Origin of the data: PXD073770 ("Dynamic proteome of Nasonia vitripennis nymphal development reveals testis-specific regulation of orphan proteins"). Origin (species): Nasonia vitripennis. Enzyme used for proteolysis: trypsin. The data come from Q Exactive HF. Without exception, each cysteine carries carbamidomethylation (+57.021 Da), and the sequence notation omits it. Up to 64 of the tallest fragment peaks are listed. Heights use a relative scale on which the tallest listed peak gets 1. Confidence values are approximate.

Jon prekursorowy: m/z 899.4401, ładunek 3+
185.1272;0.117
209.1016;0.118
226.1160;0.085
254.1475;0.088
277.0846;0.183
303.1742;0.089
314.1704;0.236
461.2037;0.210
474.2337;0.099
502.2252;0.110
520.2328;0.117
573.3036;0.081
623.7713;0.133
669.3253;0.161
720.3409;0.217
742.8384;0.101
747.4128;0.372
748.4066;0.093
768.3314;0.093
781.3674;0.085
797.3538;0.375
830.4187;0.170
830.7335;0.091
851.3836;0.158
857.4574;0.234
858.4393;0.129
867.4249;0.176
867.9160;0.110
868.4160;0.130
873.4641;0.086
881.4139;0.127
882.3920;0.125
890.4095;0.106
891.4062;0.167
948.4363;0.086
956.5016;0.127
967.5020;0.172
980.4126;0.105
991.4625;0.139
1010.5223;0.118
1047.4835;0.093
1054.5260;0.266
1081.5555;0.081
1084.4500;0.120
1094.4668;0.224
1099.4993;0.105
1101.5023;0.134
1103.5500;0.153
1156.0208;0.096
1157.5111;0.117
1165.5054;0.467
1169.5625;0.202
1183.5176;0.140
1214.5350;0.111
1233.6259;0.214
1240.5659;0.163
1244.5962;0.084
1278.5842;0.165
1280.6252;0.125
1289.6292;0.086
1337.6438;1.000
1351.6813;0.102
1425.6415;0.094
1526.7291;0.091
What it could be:
* AHHENEAITNEVAAQAHLENWALK (low, 60%)
* something else (low, 40%)
Peak identities:
* 209.1016 = b2
* 502.2252 = b9²⁺
* 623.7713 = b11²⁺
* 873.4641 = y7
* 1010.5223 = y8
* 1054.5260 = y19²⁺
* 1081.5555 = y9
* 1183.5176 = b21²⁺
* 1244.5962 = y22²⁺
* 1351.6813 = y12